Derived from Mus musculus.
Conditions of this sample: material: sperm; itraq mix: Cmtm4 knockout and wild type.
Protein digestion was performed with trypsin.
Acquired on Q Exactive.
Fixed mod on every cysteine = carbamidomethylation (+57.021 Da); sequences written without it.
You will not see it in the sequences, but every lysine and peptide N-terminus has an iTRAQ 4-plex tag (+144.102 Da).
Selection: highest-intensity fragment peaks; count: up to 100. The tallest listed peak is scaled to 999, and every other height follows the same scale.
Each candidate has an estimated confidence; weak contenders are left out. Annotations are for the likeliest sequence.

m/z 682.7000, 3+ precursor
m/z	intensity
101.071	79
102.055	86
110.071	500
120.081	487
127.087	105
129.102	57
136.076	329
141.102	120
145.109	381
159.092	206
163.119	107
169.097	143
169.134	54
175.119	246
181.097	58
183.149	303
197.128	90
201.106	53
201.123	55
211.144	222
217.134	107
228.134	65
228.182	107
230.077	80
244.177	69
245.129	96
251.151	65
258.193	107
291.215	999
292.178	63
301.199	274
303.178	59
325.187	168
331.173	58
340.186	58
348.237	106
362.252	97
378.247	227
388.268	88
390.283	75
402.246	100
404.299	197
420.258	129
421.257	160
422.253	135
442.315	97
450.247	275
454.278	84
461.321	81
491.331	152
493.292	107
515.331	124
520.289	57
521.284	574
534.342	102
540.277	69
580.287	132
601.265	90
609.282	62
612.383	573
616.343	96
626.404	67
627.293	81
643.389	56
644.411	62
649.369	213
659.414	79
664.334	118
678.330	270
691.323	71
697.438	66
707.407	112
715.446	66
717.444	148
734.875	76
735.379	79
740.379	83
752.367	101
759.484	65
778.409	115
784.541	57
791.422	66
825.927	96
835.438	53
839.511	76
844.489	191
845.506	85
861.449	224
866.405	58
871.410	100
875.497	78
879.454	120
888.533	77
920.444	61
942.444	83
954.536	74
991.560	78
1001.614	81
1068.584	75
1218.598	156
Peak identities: 102.055 = imm(E) | 136.076 = imm(Y) | 145.109 = cleaved tag | 175.119 = y1 | 258.193 = b1 | 402.246 = y3 | 420.258 = y7++ | 421.257 = b2 | 515.331 = y4 | 534.342 = b3 | 612.383 = y5 | 649.369 = b4 | 778.409 = b5 | 839.511 = y7 | 861.449 = b6-H2O | 879.454 = b6 | 954.536 = y8 | 1068.584 = y9
Top hit: LYIDETVNDNIPLNLR 0.90
Modified residues: only the fixed ones; Elemental formula: C88[13C]3H148N23[15N]O29; Calculated monoisotopic mass: 2045.0915 Da; Share of listed intensity explained: 23%; Bonds covered: 13 of 15; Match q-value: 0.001; Protein: Fibrinogen beta chain (Fgb, Q8K0E8); Protein positions: 171-186; Taxon: Mus musculus